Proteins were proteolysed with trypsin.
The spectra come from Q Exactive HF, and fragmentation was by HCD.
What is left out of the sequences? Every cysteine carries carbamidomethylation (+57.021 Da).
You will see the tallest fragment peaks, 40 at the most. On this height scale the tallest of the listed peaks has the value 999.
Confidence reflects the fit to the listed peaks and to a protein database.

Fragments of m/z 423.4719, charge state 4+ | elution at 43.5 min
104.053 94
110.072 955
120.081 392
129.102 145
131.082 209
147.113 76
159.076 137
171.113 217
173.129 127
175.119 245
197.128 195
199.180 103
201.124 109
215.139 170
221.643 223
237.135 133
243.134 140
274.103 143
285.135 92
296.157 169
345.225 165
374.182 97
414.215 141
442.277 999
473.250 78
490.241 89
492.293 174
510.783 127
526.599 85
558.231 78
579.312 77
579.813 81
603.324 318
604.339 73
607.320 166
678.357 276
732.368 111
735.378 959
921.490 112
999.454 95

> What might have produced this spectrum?
ISADFHVDLNHPAVR (confident, 99%)

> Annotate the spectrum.
110.072 H immonium
120.081 F immonium
131.082 int. SA-CO
159.076 int. SA
171.113 int. AV
173.129 a2
175.119 y1
201.124 b2
221.643 y4 2+
237.135 int. HV
274.103 int. SAD
285.135 int. FH
345.225 y3
442.277 y4
510.783 y9 2+
526.599 y14 3+
579.312 y10 2+
579.813 y10 2+ isotope
921.490 y8